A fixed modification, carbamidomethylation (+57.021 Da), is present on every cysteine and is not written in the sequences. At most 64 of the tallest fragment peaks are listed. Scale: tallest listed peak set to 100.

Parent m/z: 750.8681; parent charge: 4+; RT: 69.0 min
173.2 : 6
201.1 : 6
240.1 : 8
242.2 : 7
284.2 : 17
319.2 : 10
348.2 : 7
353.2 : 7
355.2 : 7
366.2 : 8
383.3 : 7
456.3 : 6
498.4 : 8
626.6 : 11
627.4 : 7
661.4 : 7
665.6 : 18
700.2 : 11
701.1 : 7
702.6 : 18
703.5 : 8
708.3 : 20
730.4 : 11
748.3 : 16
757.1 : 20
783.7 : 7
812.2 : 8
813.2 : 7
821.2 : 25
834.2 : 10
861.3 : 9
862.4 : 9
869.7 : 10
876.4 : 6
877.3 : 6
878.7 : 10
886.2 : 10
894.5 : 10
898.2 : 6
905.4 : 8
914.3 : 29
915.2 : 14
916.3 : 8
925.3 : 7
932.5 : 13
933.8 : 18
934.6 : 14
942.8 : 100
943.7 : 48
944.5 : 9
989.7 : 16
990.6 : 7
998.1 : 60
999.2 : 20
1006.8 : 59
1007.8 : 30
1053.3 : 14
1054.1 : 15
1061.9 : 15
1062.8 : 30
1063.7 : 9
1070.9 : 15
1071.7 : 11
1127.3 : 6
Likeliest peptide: LGLVDYSLQQGGEQNFYRPYSEHTAK 99%
Elemental formula: C134H198N36O43; Calculated mass: 2999.4413 Da; Mass error: +0.6 ppm; Bonds covered: 16 of 25; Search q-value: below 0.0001; Organism: Toxoplasma gondii; Observed mass: 2999.443 Da
Fragment annotation: {"942.8": "y16(2+)", "1006.8": "y17(2+)", "914.3": "y15(2+)", "821.2": "y13(2+)", "757.1": "y12(2+)", "284.2": "b3", "748.3": "b7", "989.7": "b9", "1070.9": "y18(2+)", "932.5": "y8", "626.6": "y10(2+)", "730.4": "b7-H2O", "700.2": "y11(2+)", "319.2": "y3", "861.3": "b8", "498.4": "b5", "661.4": "b6", "355.2": "a4", "383.3": "b4", "990.6": "b9 M+1", "876.4": "y14-H2O(2+)", "1127.3": "y19(2+)", "456.3": "y4", "201.1": "y2-NH3"}

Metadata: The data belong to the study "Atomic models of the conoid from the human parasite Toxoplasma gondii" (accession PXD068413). The sample was obtained from Toxoplasma gondii. Digested with trypsin. Acquisition was done on Orbitrap Eclipse. The fragment scans are low resolution (about ±0.5 m/z).